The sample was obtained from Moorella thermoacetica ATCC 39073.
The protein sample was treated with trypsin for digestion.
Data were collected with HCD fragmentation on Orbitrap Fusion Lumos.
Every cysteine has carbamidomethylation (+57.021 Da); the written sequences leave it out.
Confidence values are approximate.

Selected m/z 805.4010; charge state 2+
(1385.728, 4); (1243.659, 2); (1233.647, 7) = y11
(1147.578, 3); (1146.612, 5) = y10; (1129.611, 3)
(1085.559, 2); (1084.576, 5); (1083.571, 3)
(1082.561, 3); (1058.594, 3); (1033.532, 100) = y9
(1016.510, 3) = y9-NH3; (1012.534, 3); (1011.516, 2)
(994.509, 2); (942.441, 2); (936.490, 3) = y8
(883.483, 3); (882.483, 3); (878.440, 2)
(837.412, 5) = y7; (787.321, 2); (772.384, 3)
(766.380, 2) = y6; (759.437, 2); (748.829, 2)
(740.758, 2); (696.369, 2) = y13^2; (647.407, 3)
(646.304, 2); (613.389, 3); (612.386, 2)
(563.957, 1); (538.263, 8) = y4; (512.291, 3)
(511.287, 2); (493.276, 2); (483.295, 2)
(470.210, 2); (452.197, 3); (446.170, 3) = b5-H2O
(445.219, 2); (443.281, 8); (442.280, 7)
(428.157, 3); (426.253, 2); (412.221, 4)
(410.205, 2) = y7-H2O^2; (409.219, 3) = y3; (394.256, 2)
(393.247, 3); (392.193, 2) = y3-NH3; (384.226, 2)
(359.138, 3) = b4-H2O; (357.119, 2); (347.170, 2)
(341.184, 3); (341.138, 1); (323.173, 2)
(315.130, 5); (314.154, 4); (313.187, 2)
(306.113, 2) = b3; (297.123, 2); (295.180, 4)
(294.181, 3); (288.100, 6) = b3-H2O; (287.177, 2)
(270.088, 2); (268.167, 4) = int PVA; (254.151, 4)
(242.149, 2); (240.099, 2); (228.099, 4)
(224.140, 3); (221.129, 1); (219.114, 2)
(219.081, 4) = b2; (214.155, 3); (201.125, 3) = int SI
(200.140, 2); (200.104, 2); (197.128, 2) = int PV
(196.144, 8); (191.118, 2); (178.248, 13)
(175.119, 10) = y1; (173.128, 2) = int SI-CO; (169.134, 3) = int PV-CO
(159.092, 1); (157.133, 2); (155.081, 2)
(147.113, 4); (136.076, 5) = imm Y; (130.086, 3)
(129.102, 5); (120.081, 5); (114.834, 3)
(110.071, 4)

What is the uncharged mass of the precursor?
1608.787 Da, from (m/z − 1.00728) × 2.

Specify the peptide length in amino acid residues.
15 residues in total.

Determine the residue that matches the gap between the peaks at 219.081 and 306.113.
Observed 87.032, residue mass 87.032, matched to serine (S).

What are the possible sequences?
MSSASIPVALDEAYR
Confidence: almost certain, 99%